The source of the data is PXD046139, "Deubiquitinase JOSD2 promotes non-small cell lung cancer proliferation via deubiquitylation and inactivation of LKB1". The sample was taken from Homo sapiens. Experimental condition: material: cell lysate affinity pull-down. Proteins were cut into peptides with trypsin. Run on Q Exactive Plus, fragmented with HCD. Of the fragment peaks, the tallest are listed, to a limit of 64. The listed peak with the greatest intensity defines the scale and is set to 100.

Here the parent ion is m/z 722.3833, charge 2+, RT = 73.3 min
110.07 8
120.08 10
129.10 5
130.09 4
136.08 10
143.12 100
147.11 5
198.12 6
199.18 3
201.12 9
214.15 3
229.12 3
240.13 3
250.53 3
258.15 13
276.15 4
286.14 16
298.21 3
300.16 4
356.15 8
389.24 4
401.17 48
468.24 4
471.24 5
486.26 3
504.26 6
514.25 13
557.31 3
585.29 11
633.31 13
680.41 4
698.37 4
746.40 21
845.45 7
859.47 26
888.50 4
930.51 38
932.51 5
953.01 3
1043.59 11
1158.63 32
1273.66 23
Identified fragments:
- 147.11: y1 +K
- 276.15: y2 +E
- 389.24: y3 +L
- 504.26: y4 +D
- 633.31: y5 +E
- 746.40: y6 +L
- 859.47: y7 +L
- 930.51: y8 +A
- 1043.59: y9 +L
- 1158.63: y10 +D
- 1273.66: y11 +D
- 286.14: b2 +[+57.0215]-LD
- 401.17: b3 +D
- 514.25: b4 +L
- 585.29: b5 +A
- 698.37: b6 +L
- 129.10: y1-H2O
- 130.09: y1-NH3
- 486.26: y4-H2O
- 143.12: a1
- 258.15: a2
- 201.12: int(DL-CO)
- 229.12: int(DL)
- 298.21: int(LAL)
- 300.16: int(DLA)
- 471.24: int(LLED)
Ranking:
#1 [+57.0215]-LDDLALLEDLEK | 0.85
#2 other | 0.15
PTMs: carbamidomethylation on the N-terminus
Elemental formula: C63H106N14O24
Precursor error: +1.1 ppm
Share of listed intensity explained: 83%
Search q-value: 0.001
Protein match: Serine/threonine-protein kinase PRP4 homolog (PRP4K, Q13523)
Protein's organism: Homo sapiens